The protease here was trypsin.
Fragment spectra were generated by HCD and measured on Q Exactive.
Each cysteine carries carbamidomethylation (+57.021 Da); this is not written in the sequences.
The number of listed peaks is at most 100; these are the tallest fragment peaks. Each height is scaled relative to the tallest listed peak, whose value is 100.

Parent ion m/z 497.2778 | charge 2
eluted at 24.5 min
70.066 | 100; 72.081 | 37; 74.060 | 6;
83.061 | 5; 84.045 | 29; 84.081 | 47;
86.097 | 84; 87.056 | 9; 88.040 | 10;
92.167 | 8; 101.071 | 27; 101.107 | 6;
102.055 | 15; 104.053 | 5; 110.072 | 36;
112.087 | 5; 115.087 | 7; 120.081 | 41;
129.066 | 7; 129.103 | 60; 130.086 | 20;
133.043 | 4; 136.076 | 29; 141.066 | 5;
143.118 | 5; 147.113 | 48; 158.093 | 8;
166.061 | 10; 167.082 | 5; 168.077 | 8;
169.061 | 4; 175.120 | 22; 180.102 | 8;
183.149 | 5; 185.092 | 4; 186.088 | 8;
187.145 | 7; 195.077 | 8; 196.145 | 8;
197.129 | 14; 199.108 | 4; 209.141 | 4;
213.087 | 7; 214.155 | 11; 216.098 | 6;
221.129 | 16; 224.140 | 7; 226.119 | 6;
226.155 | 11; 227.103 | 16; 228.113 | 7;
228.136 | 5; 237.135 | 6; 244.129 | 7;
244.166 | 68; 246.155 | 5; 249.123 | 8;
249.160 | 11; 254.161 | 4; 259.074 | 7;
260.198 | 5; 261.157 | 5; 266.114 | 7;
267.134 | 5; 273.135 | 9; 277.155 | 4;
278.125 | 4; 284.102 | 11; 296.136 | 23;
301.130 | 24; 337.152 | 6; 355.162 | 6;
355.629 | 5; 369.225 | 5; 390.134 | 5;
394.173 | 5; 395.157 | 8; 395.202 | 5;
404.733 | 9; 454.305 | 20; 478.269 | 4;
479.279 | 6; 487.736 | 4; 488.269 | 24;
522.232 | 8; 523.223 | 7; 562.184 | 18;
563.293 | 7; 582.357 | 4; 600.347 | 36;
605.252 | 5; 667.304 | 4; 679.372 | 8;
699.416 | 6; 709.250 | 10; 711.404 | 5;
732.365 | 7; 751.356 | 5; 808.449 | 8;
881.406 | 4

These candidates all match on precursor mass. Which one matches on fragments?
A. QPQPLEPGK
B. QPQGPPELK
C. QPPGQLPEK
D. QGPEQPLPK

QGPEQPLPK, option D. The b and y ion matches total 2 for A, 3 for B, 2 for C and 8 for D.

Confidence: 0.99
Fragment annotation: 70.066 [immonium P], 86.097 [immonium L/I], 244.166 [y2], 129.103 [y1-H2O], 147.113 [y1], 84.081 [immonium K-NH3], 84.045 [immonium E-H2O], 101.071 [a1], 488.269 [precursor-H2O++], 130.086 [y1-NH3], 454.305 [y4], 102.055 [immonium E], 226.155 [y2-H2O], 404.733 [y7++], 522.232 [b5-H2O], 395.157 [b4-NH3], 808.449 [y7], 186.088 [b2], 168.077 [b2-H2O], 158.093 [a2], 732.365 [b7-H2O], 266.114 [b3-NH3], 523.223 [b5-NH3], 355.162 [int. PEQ], 101.107 [immonium K], 337.152 [int. PEQ-H2O], 394.173 [b4-H2O], 711.404 [y6], 169.061 [b2-NH3], 582.357 [y5]